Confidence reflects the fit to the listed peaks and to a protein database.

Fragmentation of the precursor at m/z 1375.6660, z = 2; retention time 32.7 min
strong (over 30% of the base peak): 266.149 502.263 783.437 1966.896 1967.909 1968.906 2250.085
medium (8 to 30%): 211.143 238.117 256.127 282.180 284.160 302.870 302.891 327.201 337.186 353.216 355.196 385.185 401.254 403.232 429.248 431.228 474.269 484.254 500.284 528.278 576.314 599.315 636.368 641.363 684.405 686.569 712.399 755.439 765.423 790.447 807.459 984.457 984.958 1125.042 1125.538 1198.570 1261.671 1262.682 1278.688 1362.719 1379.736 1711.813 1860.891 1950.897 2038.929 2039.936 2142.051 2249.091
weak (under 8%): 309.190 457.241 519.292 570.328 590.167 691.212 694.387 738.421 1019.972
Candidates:
1. APSVFPLAP[+15.9949]C[+57.0215]C[+57.0215]GDTPSSTVTLGC[+57.0215]LVK [uncertain]
Fragment ions:
- 238.117: b3-H2O+
- 256.127: b3+
- 266.149: int. PSV-H2O
- 282.180: int. PLA
- 284.160: int. PSV
- 327.201: a4+
- 337.186: b4-H2O+
- 355.196: b4+
- 429.248: int. FPLA
- 431.228: int. PSVF
- 474.269: a5+
- 484.254: b5-H2O+
- 502.263: b5+
- 519.292: y4+
- 528.278: int. PSVFP
- 576.314: y5+
- 599.315: b6+
- 641.363: int. PSVFPL
- 684.405: a7+
- 694.387: b7-H2O+
- 712.399: b7+
- 755.439: a8+
- 765.423: b8-H2O+
- 783.437: b8+
- 790.447: y7+
- 984.457: y18++
- 984.958: y18++ M+1
- 1019.972: y19++
- 1125.042: y21++
- 1125.538: y21++ M+1
- 1198.570: y22++
- 1261.671: y12+
- 1262.682: y12+ M+1
- 1362.719: y13+
- 1950.897: y18-NH3+
- 1967.909: y18+
- 1968.906: y18+ M+1
- 2038.929: y19+
- 2039.936: y19+ M+1
- 2249.091: y21+
- 2250.085: y21+ M+1

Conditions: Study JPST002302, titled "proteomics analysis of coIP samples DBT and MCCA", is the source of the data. The biological material was derived from Mus musculus. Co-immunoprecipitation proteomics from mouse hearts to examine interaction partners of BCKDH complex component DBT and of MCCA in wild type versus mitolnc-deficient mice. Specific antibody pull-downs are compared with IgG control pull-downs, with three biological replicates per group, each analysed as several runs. Protease used: trypsin. Mass spectrometer Q Exactive, fragmentation HCD.